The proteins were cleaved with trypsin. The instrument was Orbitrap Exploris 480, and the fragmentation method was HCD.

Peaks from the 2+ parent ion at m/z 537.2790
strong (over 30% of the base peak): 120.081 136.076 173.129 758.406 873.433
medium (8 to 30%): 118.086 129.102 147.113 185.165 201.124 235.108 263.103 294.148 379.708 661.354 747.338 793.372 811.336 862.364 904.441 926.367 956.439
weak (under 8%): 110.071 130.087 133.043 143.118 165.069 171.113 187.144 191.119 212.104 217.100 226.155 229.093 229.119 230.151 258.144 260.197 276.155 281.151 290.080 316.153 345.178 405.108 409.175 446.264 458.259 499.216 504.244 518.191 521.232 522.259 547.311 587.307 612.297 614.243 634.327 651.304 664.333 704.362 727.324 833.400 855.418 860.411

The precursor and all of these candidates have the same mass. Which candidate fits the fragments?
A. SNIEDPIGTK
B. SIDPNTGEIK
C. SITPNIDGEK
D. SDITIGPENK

It's B: SIDPNTGEIK.

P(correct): 99%
Peaks accounted for: 129.102 is y1-H2O; 130.087 is y1-NH3; 147.113 is y1; 173.129 is a2; 201.124 is b2; 260.197 is y2; 316.153 is b3; 379.708 is y7^2; 446.264 is y4; 499.216 is internal PNTGE; 547.311 is y5; 612.297 is internal PNTGEI; 661.354 is y6; 758.406 is y7; 855.418 is y8-H2O; 873.433 is y8